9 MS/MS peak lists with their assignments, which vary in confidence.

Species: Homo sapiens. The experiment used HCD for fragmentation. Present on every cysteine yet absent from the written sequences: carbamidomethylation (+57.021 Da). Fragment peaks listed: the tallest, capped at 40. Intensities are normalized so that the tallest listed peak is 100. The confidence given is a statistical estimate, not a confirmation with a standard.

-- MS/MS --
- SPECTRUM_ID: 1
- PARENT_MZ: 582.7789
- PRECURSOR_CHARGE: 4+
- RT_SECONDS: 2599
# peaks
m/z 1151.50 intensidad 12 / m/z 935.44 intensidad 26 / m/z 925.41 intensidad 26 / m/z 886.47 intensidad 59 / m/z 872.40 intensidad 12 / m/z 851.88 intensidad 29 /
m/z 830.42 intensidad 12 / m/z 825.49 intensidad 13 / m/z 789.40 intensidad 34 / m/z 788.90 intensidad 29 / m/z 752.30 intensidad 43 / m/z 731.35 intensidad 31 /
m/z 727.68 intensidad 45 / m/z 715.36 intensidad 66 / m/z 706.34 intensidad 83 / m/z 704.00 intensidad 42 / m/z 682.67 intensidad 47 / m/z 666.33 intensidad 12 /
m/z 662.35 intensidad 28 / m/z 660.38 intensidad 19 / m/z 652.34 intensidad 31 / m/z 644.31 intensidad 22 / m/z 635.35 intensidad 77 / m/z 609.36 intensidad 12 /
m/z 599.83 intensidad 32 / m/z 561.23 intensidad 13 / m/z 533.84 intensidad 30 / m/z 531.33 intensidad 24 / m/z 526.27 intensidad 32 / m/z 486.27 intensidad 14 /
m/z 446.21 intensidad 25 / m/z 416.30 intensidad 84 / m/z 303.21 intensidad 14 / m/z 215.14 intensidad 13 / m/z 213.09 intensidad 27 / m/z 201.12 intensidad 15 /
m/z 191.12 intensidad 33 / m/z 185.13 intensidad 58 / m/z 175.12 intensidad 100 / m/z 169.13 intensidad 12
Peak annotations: y1 +R = 175.12, y2 +K = 303.21, y3 +L = 416.30, y4 +D = 531.33, y6 +EE = 789.40, y7 +P = 886.47, y10 2+ +GRV = 599.83, y11 2+ +A = 635.35, y12 2+ +C = 715.36, y13 2+ +F = 788.90, y13 3+ = 526.27, y17 3+ = 704.00, y18 3+ +A = 727.68, b6 = 752.30, a2 = 191.12
Peptide call: FADRDM[Oxidation]FCAGRVPEEDLKR (very high)
Mods: oxidation on M6
Calculated monoisotopic mass: 2327.0787 Da
Intensity explained: 54%
Bond coverage: 12 of 18
From protein: T-complex protein 1 subunit eta (CCT7, Q99832)
Precursor neutral mass: 2327.086 Da

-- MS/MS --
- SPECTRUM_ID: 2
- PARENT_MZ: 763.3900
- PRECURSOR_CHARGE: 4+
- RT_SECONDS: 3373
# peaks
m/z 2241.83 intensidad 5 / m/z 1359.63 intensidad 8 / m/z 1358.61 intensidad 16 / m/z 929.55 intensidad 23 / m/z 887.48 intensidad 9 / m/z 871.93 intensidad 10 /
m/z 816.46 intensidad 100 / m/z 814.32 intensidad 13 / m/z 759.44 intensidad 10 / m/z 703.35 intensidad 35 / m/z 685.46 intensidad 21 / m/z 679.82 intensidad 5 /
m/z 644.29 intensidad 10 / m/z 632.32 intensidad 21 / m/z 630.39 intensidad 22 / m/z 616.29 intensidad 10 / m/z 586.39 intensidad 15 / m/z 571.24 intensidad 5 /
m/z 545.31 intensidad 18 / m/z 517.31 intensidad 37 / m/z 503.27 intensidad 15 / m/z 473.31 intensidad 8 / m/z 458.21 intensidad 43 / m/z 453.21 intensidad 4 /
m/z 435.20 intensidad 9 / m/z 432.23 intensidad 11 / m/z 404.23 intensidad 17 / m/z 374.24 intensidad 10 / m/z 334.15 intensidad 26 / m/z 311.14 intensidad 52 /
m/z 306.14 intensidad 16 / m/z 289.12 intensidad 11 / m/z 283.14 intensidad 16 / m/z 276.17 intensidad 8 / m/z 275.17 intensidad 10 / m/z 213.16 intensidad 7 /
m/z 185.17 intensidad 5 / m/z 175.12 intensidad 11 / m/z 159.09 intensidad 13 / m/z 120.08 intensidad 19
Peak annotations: y1 +R = 175.12, y2 +T = 276.17, y3 +Q = 404.23, y4 +L = 517.31, y5 +L = 630.39, y6 +E = 759.44, y7 +G = 816.46, y8 +I = 929.55, y15 2+ = 871.93, int PTEQD = 571.24, imm F = 120.08
Peptide call: [Carbamyl]-KAYTTRVGIGAFPTEQDNEIGELLQTR (high)
Mods: carbamylation on the N-terminus
Calculated monoisotopic mass: 3049.5469 Da
Intensity explained: 37%
Bond coverage: 9 of 26
From protein: Adenylosuccinate synthetase isozyme 2 (ADSS2, P30520)
Precursor neutral mass: 3049.531 Da

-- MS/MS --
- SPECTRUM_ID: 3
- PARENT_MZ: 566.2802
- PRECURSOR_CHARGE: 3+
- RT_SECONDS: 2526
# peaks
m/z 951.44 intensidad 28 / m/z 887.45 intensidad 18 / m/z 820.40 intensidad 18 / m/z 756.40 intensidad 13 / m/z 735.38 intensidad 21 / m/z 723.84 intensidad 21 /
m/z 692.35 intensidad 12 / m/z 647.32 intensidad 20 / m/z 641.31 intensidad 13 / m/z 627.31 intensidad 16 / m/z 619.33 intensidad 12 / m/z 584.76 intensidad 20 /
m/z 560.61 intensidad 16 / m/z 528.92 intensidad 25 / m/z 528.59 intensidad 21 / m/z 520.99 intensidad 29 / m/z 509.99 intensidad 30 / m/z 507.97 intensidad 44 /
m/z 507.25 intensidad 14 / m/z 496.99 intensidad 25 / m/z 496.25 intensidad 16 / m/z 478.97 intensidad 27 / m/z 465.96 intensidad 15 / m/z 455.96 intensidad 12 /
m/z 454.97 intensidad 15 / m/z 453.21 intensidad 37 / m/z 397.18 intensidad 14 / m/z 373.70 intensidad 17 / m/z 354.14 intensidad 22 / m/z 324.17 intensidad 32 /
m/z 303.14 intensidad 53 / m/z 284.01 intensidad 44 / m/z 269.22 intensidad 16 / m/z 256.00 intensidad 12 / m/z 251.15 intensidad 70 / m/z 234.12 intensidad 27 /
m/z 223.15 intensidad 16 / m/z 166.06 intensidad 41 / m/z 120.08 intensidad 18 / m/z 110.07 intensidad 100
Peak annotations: y2 +HF = 303.14, y7 = 820.40, y8 +M = 951.44, y13 2+ = 723.84, y14 3+ +H = 528.59, b2 +IH = 251.15, b6 = 647.32, b6 2+ = 324.17, b7 2+ +V = 373.70, b11 2+ = 584.76, b12 2+ +L = 641.31, y7-CH4SO = 756.40, y8-CH4SO = 887.45, a2 = 223.15, a6 = 619.33, int HTSA = 397.18, imm H = 110.07, imm F = 120.08, y14 3+ iso1 = 528.92
Peptide call: IHTSAHVMSM[Oxidation]GLLHF (high)
Mods: oxidation on M10
Calculated monoisotopic mass: 1695.8225 Da
Intensity explained: 52%
Bond coverage: 8 of 14
From protein: Outer dense fiber protein 4 (ODF4, Q2M2E3)
Precursor neutral mass: 1695.819 Da

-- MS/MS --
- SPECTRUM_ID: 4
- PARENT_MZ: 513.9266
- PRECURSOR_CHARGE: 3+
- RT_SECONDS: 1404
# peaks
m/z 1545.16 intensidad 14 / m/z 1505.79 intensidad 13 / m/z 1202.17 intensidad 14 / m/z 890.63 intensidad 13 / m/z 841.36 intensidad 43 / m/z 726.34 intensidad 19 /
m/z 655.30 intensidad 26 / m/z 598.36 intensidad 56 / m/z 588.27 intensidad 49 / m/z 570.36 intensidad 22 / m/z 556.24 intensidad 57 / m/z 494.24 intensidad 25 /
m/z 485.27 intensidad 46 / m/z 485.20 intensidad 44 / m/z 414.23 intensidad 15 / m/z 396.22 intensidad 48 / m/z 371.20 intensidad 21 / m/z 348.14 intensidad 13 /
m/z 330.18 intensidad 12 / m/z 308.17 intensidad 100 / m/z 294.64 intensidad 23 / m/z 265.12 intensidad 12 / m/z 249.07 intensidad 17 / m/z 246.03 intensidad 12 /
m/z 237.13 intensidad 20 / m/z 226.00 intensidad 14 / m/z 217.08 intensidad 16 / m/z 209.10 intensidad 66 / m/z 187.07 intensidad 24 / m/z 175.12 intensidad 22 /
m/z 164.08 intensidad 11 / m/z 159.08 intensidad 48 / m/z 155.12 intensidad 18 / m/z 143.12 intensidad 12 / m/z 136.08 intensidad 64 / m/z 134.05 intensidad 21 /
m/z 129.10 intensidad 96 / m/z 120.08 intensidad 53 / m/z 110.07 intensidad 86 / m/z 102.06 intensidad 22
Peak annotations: y1 +D = 134.05, y2 +D = 249.07, y3 +V = 348.14, y4 +H = 485.20, y5 +A = 556.24, y6 +V = 655.30, y7 +A = 726.34, y8 +N[Deamidated] = 841.36, b4 = 414.23, b5 +A = 485.27, b6 +L = 598.36, b4-H2O = 396.22, a6 = 570.36, int VAH = 308.17, int ADAL = 371.20, imm H = 110.07
Peptide call: KVADALTN[Deamidated]AVAHVDD (very high)
Mods: deamidation on N8
Calculated monoisotopic mass: 1538.7577 Da
Intensity explained: 48%
Bond coverage: 11 of 14
From protein: Hemoglobin subunit alpha (HBA1, P69905)
Precursor neutral mass: 1538.758 Da

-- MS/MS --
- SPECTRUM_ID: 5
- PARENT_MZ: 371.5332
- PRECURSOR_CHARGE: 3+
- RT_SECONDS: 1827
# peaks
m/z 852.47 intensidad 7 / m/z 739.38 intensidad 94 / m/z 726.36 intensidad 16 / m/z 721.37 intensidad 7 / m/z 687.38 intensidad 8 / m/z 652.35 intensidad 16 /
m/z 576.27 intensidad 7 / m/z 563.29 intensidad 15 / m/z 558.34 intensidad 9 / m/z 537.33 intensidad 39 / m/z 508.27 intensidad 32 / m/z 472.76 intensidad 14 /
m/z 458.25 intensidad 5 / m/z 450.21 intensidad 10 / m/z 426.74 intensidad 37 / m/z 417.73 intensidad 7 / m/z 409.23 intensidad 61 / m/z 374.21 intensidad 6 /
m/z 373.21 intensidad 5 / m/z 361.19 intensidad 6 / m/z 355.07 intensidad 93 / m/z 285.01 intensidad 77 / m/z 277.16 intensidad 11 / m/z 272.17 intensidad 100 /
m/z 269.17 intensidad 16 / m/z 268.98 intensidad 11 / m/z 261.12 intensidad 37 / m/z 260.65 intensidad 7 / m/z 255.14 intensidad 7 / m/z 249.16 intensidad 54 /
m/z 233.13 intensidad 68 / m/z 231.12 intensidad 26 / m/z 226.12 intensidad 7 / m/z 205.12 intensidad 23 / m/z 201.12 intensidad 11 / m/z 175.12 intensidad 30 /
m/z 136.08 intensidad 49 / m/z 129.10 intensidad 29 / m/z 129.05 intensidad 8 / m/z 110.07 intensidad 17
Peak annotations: y1 +R = 175.12, y2 +P = 272.17, y3 +H = 409.23, y3 2+ = 205.12, y4 +K = 537.33, y4 2+ = 269.17, y5 +D = 652.35, y6 +S = 739.38, y7 +I = 852.47, y7 2+ = 426.74, y8 2+ +Y = 508.27, b2 +PY = 261.12, b3 +I = 374.21, b5 +SD = 576.27, y2-NH3 = 255.14, y4-NH3 2+ = 260.65, y6-H2O = 721.37, y6-H2O 2+ = 361.19, y7-H2O 2+ = 417.73, a2 = 233.13, int IS = 201.12, int YI-CO = 249.16, int YI = 277.16, imm H = 110.07, imm Y = 136.08
Peptide call: PYISDKHPR (very high)
Mods: none
Calculated monoisotopic mass: 1111.5774 Da
Intensity explained: 69%
Bond coverage: 8 of 8
From protein: Kelch-like protein 20 (KLHL20, Q9Y2M5)
Precursor neutral mass: 1111.578 Da

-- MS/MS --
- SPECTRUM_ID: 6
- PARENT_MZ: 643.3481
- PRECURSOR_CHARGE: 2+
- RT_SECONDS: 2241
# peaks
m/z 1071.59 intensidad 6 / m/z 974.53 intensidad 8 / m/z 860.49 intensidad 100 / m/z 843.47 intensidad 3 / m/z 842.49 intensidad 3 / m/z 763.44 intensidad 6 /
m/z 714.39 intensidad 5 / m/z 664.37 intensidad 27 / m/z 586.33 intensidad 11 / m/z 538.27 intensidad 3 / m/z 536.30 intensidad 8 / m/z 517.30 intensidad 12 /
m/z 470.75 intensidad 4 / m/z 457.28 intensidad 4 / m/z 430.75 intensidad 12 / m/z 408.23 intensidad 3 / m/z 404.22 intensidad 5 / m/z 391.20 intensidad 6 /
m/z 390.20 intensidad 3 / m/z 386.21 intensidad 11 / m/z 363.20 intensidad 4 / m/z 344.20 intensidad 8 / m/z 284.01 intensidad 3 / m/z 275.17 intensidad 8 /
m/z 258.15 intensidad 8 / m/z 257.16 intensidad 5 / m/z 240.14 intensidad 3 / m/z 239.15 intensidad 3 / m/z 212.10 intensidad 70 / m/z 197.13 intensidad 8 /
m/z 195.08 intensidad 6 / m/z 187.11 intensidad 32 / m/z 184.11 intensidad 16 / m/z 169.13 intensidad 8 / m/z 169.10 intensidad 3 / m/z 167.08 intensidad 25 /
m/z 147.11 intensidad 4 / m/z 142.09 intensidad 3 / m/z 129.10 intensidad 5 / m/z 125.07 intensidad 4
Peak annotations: y1 +K = 147.11, y2 +Q = 275.17, y3 +E = 404.22, y4 +L = 517.30, y5 +F = 664.37, y6 +V = 763.44, y7 +P = 860.49, y7 2+ = 430.75, y8 +N = 974.53, y9 +P = 1071.59, y9 2+ = 536.30, y1-H2O = 129.10, y2-H2O = 257.16, y2-NH3 = 258.15, y3-H2O = 386.21, y7-H2O = 842.49, y7-NH3 = 843.47, a2 = 187.11, int VP-CO = 169.13, int PN-CO = 184.11, int VP = 197.13, int PN = 212.10, int PVF = 344.20, int FLE = 390.20, int VPNP = 408.23, int PVFL = 457.28, int PVFLE = 586.33, int PVFLEQ = 714.39
Peptide call: DVPNPVFLEQK (very high)
Mods: none
Calculated monoisotopic mass: 1284.6714 Da
Intensity explained: 86%
Bond coverage: 9 of 10
From protein: Lanosterol 14-alpha demethylase (CYP51A1, Q16850)
Precursor neutral mass: 1284.682 Da

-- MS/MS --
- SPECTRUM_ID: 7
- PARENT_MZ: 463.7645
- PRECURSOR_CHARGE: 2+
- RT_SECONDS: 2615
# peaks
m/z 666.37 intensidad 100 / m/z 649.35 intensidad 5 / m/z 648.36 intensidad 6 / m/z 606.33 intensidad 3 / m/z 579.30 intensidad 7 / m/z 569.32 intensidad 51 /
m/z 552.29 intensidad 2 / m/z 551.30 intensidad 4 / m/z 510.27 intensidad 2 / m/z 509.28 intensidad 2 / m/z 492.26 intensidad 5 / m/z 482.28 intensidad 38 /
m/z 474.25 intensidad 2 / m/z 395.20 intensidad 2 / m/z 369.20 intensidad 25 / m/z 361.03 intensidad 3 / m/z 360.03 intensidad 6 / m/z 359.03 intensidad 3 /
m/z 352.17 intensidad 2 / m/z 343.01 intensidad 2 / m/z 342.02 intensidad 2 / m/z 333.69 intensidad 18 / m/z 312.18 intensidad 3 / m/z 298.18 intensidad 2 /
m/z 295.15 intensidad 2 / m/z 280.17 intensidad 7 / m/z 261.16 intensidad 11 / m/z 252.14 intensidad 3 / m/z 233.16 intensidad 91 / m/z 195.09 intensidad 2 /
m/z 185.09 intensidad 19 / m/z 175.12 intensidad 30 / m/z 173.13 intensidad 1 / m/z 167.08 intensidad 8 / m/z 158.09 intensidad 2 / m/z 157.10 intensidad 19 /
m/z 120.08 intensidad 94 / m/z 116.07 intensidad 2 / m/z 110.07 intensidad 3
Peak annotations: y1 +R = 175.12, y2 +H = 312.18, y3 +G = 369.20, y4 +L = 482.28, y5 +S = 569.32, y6 +P = 666.37, y6 2+ = 333.69, b2 +FL = 261.16, y1-NH3 = 158.09, y2-NH3 = 295.15, y3-NH3 = 352.17, y5-H2O = 551.30, y6-H2O = 648.36, a2 = 233.16, int PS-CO = 157.10, int PS-H2O = 167.08, int PS = 185.09, int GH = 195.09, int LPS-H2O = 280.17, int LPS = 298.18, int SLGH = 395.20, int PSLGH = 492.26, imm H = 110.07, imm F = 120.08
Peptide call: FLPSLGHR (very high)
Mods: none
Calculated monoisotopic mass: 925.5134 Da
Intensity explained: 92%
Bond coverage: 6 of 7
From protein: Exosome complex component 10 (EXOSC10, Q01780)
Precursor neutral mass: 925.514 Da

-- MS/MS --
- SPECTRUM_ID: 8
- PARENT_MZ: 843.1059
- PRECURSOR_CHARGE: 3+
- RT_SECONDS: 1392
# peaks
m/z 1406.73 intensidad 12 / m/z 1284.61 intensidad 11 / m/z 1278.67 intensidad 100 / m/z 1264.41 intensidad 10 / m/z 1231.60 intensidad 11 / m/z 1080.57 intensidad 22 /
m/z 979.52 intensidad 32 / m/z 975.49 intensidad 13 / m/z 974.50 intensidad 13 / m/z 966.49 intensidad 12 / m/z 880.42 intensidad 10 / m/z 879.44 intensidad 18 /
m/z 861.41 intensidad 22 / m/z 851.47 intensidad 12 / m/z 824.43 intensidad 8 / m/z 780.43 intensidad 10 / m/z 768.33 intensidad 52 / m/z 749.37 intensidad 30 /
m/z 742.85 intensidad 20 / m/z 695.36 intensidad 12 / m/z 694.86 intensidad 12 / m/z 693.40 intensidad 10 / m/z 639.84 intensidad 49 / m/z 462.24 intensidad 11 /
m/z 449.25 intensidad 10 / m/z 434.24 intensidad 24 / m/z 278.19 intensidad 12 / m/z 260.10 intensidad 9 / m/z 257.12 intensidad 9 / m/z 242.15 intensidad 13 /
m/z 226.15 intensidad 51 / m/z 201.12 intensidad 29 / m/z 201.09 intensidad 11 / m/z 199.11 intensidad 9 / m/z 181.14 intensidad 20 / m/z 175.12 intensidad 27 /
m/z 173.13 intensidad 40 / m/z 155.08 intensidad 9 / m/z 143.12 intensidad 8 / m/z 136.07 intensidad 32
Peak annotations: y1 +R = 175.12, y6 = 693.40, y7 +S = 780.43, y8 +A = 851.47, y10 +GA = 979.52, y11 +T = 1080.57, y13 +PT = 1278.67, y13 2+ = 639.84, y14 +Q = 1406.73, y16 2+ +LQ = 824.43, y14-H2O 2+ = 694.86, y14-NH3 2+ = 695.36, b5-NH3 = 462.24, b9-H2O = 861.41, b10-H2O = 974.50, b10-NH3 = 975.49, b12-NH3 = 1231.60, int PG = 155.08, int VT-CO = 173.13, int PT = 199.11, int VT = 201.12, int QL = 242.15, int QQ = 257.12, imm Y = 136.07
Peptide call: QPGPVTNGQLQQPTTGAASGGYIKR as its M+1 isotope (moderate); QPGPVTN[Deamidated]GQLQQPTTGAASGGYIKR (very low)
From protein: Synaptosomal-associated protein 23 (SNAP23, O00161)
Precursor neutral mass: 2526.296 Da (M+1 peak)

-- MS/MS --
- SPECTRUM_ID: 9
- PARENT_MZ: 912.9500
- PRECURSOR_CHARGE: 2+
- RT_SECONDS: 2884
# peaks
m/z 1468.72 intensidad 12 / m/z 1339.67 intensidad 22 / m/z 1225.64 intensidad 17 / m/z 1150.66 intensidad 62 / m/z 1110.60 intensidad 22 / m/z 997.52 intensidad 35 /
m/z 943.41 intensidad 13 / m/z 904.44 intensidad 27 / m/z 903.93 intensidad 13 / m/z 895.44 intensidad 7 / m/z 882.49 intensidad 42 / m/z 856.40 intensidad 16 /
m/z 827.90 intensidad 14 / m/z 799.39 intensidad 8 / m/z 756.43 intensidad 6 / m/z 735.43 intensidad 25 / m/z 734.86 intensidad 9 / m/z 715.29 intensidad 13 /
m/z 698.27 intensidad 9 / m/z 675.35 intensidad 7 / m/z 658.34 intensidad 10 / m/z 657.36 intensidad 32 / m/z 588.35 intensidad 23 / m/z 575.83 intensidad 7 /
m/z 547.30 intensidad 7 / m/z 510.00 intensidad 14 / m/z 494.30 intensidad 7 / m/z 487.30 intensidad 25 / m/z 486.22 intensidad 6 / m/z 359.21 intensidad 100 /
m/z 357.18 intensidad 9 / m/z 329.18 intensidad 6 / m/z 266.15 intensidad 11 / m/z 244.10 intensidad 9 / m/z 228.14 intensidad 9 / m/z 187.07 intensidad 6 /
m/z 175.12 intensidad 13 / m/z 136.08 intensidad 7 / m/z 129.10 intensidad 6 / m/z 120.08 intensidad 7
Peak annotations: y1 +R = 175.12, y3 +PS = 359.21, y4 +K = 487.30, y5 +T = 588.35, y6 +F = 735.43, y7 +F = 882.49, y8 +D = 997.52, y9 +L = 1110.60, y10 +D = 1225.64, y11 +N = 1339.67, y12 +E = 1468.72, y12 2+ = 734.86, y14 2+ +GE = 827.90, y15 2+ +G = 856.40, b3 +LGG = 228.14, b4 +E = 357.18, b5 +E = 486.22, b7 +ND = 715.29, b9 +LD = 943.41, y9-NH3 2+ = 547.30, b7-NH3 = 698.27, a4 = 329.18, precursor-NH3 2+ = 904.44, int GE = 187.07, int EN = 244.10, imm F = 120.08
Peptide call: LGGEENDLDFFTKPSR (very high)
Mods: none
Calculated monoisotopic mass: 1823.8690 Da
Intensity explained: 72%
Bond coverage: 14 of 15
From protein: Kelch repeat and BTB domain-containing protein 4 (KBTBD4, Q9NVX7)
Precursor neutral mass: 1823.885 Da